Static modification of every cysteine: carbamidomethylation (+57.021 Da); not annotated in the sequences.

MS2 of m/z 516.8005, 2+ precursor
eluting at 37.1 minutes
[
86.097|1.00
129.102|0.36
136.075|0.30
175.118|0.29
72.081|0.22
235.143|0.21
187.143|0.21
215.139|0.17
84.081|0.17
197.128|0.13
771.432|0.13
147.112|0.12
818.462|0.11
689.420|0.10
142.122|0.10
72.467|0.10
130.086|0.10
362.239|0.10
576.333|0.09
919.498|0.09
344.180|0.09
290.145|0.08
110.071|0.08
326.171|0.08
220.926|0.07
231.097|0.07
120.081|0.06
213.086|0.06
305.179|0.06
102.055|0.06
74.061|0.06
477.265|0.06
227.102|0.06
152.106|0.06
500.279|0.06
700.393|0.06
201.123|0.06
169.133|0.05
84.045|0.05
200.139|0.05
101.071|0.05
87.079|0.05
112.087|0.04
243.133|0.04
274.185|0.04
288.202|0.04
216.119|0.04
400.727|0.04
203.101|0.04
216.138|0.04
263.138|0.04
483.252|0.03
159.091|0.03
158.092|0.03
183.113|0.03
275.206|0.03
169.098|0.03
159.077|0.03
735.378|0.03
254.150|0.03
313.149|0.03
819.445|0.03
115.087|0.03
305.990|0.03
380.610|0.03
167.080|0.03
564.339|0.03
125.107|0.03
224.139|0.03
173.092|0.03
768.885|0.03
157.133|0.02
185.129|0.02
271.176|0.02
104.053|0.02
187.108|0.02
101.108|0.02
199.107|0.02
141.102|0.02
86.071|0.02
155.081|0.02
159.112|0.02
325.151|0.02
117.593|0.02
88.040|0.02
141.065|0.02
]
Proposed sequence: LTELVDSKK (high, 99%)
PTMs: none | Precursor mass error: +0.2 ppm | Cleavages seen: 8 of 8 | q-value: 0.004 | Protein: DNA-directed RNA polymerase subunit beta (rpoB, A0A0K2GAJ6) | Taxon: Nitrospira moscoviensis | Precursor neutral mass: 1031.586 Da | Specificity: one end was not made by the enzyme
Fragment annotation: 72.081 is imm V; 74.061 is imm T; 84.045 is imm E-H2O; 84.081 is imm K-NH3; 86.097 is imm L/I; 88.040 is imm D; 101.108 is imm K; 102.055 is imm E; 129.102 is y1-H2O; 130.086 is y1-NH3; 147.112 is y1; 187.143 is a2; 197.128 is b2-H2O; 203.101 is internal TE-CO; 213.086 is internal TE-H2O; 215.139 is b2; 231.097 is internal TE; 243.133 is internal EL; 275.206 is y2; 326.171 is b3-H2O; 344.180 is b3; 362.239 is y3; 400.727 is y7-H2O(2+); 477.265 is y4; 576.333 is y5; 689.420 is y6; 818.462 is y7; 919.498 is y8

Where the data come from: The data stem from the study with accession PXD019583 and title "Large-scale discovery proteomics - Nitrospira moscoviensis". Material from Nitrospira moscoviensis was analysed. Sample conditions: run type: fraction series; strain: M-1; genome: NZ_CP011801.1; material: cells; medium: NOB mineral salts medium with nitrite; setting: membrane bioreactor, steady state; extract: soluble protein fraction, high pH reversed-phase fractionated; fraction: high pH fraction 3. enzyme=trypsin. Spectra from Q Exactive.